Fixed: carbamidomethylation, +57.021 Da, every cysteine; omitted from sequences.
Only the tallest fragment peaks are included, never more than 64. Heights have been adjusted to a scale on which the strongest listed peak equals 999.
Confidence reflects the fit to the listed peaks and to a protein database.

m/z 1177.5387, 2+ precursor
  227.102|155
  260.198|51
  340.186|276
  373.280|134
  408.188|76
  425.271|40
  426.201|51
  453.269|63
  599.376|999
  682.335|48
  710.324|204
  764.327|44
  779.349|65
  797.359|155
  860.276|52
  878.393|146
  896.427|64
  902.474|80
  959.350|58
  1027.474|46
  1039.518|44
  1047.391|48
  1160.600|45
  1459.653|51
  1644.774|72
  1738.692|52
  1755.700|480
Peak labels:
ion	m/z
PE internal	227.102
y2	260.198
PEL internal	340.186
y3	373.280
b4-H2O	408.188
b4	426.201
PELI internal	453.269
y5	599.376
a6	682.335
b6	710.324
y13²⁺	779.349
b7	797.359
b8	896.427
y8	902.474
b9	1027.474
y9	1039.518
y14	1644.774
b15-NH3	1738.692
b15	1755.700
Call: (pyro)-QLNSFHSVMCQHGMDPELIK
Reliability: confident, 99%
Modifications: cyclisation to pyroglutamate on the N-terminus
Formula: C101H156N28O31S3
Theoretical neutral mass: 2353.0653 Da
Explained intensity: 87%
Bond coverage: 10 of 19
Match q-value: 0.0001
Source protein: Unconventional myosin-Va (Myo5a, Q99104)
Protein's organism: Mus musculus
Order not fixed by the main ion series: Q1-S4, F5-H6, C10-Q11, G13-D15, P16-E17, I19-K20

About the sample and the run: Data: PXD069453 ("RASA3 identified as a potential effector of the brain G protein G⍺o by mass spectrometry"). The sample was sourced from Mus musculus. Experimental condition: material: whole brain lysate immunoprecipitate; treatment: anti-Gαo IP, GDP; dose: 100 µM nucleotide; extract: gel plug in-gel tryptic digest. The protease here was trypsin. The experiment used Q Exactive Plus as its mass spectrometer.